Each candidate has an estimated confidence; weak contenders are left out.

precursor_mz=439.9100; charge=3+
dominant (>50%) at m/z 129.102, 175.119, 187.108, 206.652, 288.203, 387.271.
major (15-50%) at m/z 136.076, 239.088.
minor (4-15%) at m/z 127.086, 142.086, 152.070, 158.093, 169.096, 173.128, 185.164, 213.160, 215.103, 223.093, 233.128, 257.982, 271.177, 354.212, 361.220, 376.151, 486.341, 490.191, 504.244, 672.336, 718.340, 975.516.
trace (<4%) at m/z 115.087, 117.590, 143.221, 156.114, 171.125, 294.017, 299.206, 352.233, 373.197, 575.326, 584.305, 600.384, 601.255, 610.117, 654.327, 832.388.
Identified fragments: 175.119 = y1, 288.203 = y2, 387.271 = y3, 486.341 = y4, 600.384 = y5, 975.516 = y8, 215.103 = b2, 718.340 = b6, 832.388 = b7, 158.093 = y1-NH3, 271.177 = y2-NH3, 187.108 = a2, 185.164 = int VI-CO, 213.160 = int VI, 376.151 = int PYD, 490.191 = int PYDN, 504.244 = int KPYD, 136.076 = imm Y
Sequence: DVKPYDNVVIR - 99%
Modifications: none; Formula: C59H96N16O18; Calculated monoisotopic mass: 1316.7089 Da; Precursor mass error: -0.5 ppm; Bonds covered: 7 of 10; Protein's organism: Pyrococcus furiosus

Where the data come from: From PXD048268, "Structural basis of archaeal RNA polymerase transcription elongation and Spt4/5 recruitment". Taxon: Pyrococcus furiosus. Recorded for this sample: material: His-tag affinity eluate from cell lysate; genotype: His-tagged rpoD (RNA polymerase subunit D); treatment: pulldown bait: His-tagged RNA polymerase; time: 12 hours growth; medium: half-strength SME with yeast extract, peptone, pyruvate; setting: 95 °C, anaerobic. Enzymatic digestion was performed using trypsin. Spectrometer: Q Exactive HF.